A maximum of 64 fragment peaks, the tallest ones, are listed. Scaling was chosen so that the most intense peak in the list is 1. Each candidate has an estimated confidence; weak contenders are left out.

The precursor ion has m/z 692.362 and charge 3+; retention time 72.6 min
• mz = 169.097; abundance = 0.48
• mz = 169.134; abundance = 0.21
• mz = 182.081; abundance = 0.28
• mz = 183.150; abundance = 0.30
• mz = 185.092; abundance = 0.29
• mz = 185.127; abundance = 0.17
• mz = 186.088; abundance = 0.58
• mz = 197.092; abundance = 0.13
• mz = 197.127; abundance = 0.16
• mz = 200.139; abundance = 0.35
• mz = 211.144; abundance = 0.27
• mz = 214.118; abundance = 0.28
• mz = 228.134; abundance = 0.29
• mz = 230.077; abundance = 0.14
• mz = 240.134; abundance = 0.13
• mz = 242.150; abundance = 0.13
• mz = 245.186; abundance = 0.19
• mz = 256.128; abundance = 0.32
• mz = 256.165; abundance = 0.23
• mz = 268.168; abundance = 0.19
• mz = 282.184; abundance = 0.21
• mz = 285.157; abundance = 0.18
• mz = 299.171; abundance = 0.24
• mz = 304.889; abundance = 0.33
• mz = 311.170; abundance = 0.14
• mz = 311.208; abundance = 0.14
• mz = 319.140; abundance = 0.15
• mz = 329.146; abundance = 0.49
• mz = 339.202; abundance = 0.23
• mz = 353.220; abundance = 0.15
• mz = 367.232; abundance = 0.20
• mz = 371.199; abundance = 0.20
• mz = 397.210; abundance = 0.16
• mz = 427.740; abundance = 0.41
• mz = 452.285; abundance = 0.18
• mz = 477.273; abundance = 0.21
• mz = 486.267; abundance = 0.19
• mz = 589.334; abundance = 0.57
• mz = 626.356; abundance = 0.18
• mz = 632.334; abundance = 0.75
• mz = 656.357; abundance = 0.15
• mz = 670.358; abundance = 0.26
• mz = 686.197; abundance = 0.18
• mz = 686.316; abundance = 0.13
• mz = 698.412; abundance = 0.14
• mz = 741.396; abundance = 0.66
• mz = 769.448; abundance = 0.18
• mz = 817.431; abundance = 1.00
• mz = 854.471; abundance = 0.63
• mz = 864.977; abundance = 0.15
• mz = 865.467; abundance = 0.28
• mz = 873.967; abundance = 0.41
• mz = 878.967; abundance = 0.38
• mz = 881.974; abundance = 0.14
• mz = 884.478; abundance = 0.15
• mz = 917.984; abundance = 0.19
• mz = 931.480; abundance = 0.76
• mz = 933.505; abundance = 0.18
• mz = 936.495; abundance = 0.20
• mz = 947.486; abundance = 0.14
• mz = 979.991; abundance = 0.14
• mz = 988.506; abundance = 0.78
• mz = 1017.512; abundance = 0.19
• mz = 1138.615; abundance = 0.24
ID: VNDIFERIAAEASRLAHY
Posterior probability: 90%
Alternative assignments: none
Mods: none
Theoretical neutral mass: 2074.0596 Da
Share of listed intensity explained: 30%
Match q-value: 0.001
Source protein: Histone H2B (HERILL_LOCUS13999, A0A7R8V2E0)
Species: Hermetia illucens
Measured neutral mass: 2074.064 Da
Residues the ladder does not order: I4-A9, A10-E11, A12-A16
Ion assignments:
y1	182.081
y2	319.140
y7	817.431
y9	1017.512
y15++	873.967
y16++	931.480
y17++	988.506
b2	214.118
b3	329.146
b16++	878.967
y12-H2O++	670.358
y17-NH3++	979.991
b2-NH3	197.092
int(IAA)	256.165

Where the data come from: The analysed material came from Hermetia illucens. Sample conditions: material: whole larvae; time: fifth-instar larvae, 24 h after challenge; treatment: untreated control; extract: 8 M urea lysate, ultrafiltration filtrate (peptides). Proteolytic digestion was not part of the sample preparation. Peptides were fragmented with HCD and the spectra were recorded on Q Exactive HF-X.